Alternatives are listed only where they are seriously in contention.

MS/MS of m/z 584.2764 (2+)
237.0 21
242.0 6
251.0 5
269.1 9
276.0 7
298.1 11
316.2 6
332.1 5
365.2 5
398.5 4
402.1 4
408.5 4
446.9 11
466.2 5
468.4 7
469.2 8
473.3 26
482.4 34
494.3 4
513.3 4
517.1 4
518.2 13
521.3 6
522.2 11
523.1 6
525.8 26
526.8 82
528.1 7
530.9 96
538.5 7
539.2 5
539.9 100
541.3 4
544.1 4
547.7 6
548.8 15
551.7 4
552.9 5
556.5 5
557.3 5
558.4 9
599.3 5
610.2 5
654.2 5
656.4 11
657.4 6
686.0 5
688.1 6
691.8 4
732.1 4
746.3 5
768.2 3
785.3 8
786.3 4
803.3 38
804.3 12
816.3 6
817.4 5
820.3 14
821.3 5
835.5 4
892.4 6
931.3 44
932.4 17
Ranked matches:
#1 DC[Carbamidomethyl]GPKSSAKFA (confidence 99%)
PTMs: carbamidomethylation on C2 | Calculated mass: 1166.5390 Da | Precursor error: -0.7 ppm | Matched intensity: 44% | Bonds covered: 7 of 10 | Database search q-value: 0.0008 | Source protein: Phosphoglycerate kinase (pgk1, O60101) | Position in protein: 312-322 | Organism: Schizosaccharomyces pombe | Peptide ends: one end was not made by the enzyme
Matched peaks:
237.0 21 y(2)
242.0 6 ?
251.0 5 ?
269.1 9 ?
276.0 7 b(2)
298.1 11 ?
316.2 6 ?
332.1 5 ?
365.2 5 y(3)
398.5 4 ?
402.1 4 a(4)
408.5 4 ?
446.9 11 y(9)(2+)
466.2 5 ?
468.4 7 ?
469.2 8 ?
473.3 26 ?
482.4 34 ?
494.3 4 ?
513.3 4 ?
517.1 4 ?
518.2 13 ?
521.3 6 ?
522.2 11 ?
523.1 6 ?
525.8 26 ?
526.8 82 y(10)(2+)
528.1 7 ?
530.9 96 ?
538.5 7 ?
539.2 5 ?
539.9 100 b(10)(2+)
541.3 4 ?
544.1 4 ?
547.7 6 ?
548.8 15 ?
551.7 4 ?
552.9 5 ?
556.5 5 ?
557.3 5 ?
558.4 9 ?
599.3 5 ?
610.2 5 y(6)
654.2 5 ?
656.4 11 ?
657.4 6 ?
686.0 5 ?
688.1 6 ?
691.8 4 ?
732.1 4 ?
746.3 5 ?
768.2 3 ?
785.3 8 b(8)-18
786.3 4 ?
803.3 38 b(8)
804.3 12 b(8) M+1
816.3 6 ?
817.4 5 ?
820.3 14 ?
821.3 5 ?
835.5 4 y(8)
892.4 6 y(9)
931.3 44 b(9)
932.4 17 b(9) M+1

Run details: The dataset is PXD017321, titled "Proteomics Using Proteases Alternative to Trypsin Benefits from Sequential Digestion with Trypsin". Sampled organism(s): Schizosaccharomyces pombe OY26. The mass spectrometer used was LTQ Orbitrap Elite, with CID as the fragmentation method. Fragment tolerance: 0.5 m/z.